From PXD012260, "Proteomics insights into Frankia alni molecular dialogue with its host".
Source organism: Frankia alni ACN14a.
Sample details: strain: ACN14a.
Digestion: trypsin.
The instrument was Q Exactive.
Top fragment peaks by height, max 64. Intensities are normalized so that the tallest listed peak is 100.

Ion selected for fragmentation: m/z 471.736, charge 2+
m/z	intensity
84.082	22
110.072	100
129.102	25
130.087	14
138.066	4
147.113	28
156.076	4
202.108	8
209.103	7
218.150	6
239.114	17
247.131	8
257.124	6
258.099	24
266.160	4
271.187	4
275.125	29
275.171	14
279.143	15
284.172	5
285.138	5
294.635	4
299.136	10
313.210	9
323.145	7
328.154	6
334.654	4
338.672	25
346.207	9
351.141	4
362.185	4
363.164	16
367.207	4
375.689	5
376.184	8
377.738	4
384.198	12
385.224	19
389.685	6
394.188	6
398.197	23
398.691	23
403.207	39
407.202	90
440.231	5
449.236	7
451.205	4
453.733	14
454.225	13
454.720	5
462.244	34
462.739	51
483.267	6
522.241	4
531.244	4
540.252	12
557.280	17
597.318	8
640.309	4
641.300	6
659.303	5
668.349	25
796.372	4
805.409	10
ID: HHANHAGAK (0.99)
PTMs: none | Calculated monoisotopic mass: 941.4580 Da | Backbone bonds with an ion: 8 of 8 | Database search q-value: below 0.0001 | Protein match: Ribosome hibernation promoting factor (hpf, Q0RR58) | Position in protein: 104-112 | Taxon: Frankia alni | Residues the ladder does not order: none
Annotated peaks:
| m/z | ion |
|---|---|
| 147.113 | y1 |
| 218.150 | y2 |
| 275.171 | y3 |
| 346.207 | y4 |
| 483.267 | y5 |
| 597.318 | y6 |
| 668.349 | y7 |
| 805.409 | y8 |
| 403.207 | y8^2 |
| 275.125 | b2 |
| 299.136 | b5^2 |
| 334.654 | b6^2 |
| 363.164 | b7^2 |
| 129.102 | y1-H2O |
| 130.087 | y1-NH3 |
| 328.154 | b3-H2O |
| 247.131 | a2 |
| 209.103 | internal-HA |
| 323.145 | internal-HAN |
| 84.082 | imm. K-NH3 |
| 110.072 | imm. H |